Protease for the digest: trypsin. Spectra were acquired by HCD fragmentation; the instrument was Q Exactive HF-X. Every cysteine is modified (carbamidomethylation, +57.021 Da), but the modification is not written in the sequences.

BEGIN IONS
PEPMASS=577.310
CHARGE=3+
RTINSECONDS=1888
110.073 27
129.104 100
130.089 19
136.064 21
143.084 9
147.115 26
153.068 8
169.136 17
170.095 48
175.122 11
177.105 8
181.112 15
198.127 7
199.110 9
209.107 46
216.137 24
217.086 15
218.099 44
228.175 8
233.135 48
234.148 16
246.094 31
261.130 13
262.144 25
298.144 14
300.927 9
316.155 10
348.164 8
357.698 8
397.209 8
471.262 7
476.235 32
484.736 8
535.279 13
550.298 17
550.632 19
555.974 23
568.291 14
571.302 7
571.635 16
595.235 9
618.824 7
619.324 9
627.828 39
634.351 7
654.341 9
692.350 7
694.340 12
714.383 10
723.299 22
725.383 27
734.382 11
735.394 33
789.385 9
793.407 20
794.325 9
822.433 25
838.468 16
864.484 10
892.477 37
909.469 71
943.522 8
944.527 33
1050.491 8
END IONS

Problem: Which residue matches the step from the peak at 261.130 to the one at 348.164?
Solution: The gap is 87.034, which matches serine (S), residue mass 87.032.

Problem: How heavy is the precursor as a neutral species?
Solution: 1728.908 Da = 3 × (m/z − 1.00728).

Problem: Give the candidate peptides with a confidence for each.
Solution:
1. M[+15.9949]ISKPTDLNHTEISK (prob. 0.90)

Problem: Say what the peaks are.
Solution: y1 +K 147.115 | y2 +S 234.148 | y6 714.383 | y6++ 357.698 | y8++ +LN 471.262 | y11++ +PTD 627.828 | y13++ +SK 735.394 | b2 +M[+15.9949]I 261.130 | b3 +S 348.164 | b7 789.385 | y1-H2O 129.104 | y1-NH3 130.089 | y2-H2O 216.137 | y11-H2O++ 618.824 | b10-H2O++ 568.291 | a2 233.135 | prec-CH4SO+++ 555.974 | prec-H2O+++ 571.302 | prec-NH3+++ 571.635 | imm(H) 110.073 | y11-H2O++ isotope 619.324
Probable co-eluting peptide: DTVLANEHVR (2+, m/z 577.31): y1 175.122 | b2 217.086 | b3 316.155 | y5 654.341 | y6 725.383 | y7 838.468